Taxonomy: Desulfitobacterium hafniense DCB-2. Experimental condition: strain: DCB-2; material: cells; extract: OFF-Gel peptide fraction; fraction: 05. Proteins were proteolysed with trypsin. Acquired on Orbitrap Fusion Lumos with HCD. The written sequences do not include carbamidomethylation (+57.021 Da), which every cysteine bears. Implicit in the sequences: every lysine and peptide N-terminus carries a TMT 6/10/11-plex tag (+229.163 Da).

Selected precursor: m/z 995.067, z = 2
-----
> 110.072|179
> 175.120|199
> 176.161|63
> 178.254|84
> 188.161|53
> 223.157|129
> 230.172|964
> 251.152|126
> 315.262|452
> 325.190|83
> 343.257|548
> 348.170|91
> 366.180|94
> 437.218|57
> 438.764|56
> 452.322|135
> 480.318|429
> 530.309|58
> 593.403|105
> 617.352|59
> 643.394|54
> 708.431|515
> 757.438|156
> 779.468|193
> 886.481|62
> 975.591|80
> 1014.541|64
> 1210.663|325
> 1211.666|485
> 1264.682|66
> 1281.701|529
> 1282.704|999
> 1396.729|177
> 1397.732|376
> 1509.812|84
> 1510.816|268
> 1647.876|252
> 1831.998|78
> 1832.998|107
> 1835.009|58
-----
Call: IHLDAPVQENLANVAR, 0.99
Elemental formula: C84[13C]4H146N25[15N]O26
Calculated monoisotopic mass: 1988.1006 Da
Explained intensity: 71%
Backbone bonds with an ion: 11 of 15
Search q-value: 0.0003
Organism: Desulfitobacterium hafniense
Residues whose order the peaks leave open: P6-V7, A12-A15
Identified fragments:
| m/z | ion |
|---|---|
| 110.072 | immonium H |
| 175.120 | y1+ |
| 223.157 | internal HL-CO |
| 230.172 | tag ion |
| 251.152 | internal HL |
| 315.262 | a1+ |
| 325.190 | internal PVQ |
| 343.257 | b1+ |
| 366.180 | internal HLD |
| 437.218 | internal HLDA |
| 452.322 | a2+ |
| 480.318 | b2+ |
| 530.309 | y5+ |
| 593.403 | b3+ |
| 643.394 | y6+ |
| 708.431 | b4+ |
| 757.438 | y7+ |
| 779.468 | b5+ |
| 886.481 | y8+ |
| 975.591 | b7+ |
| 1014.541 | y9+ |
| 1210.663 | y11+ |
| 1211.666 | y11+ isotope |
| 1264.682 | y12-NH3+ |
| 1281.701 | y12+ |
| 1396.729 | y13+ |
| 1509.812 | y14+ |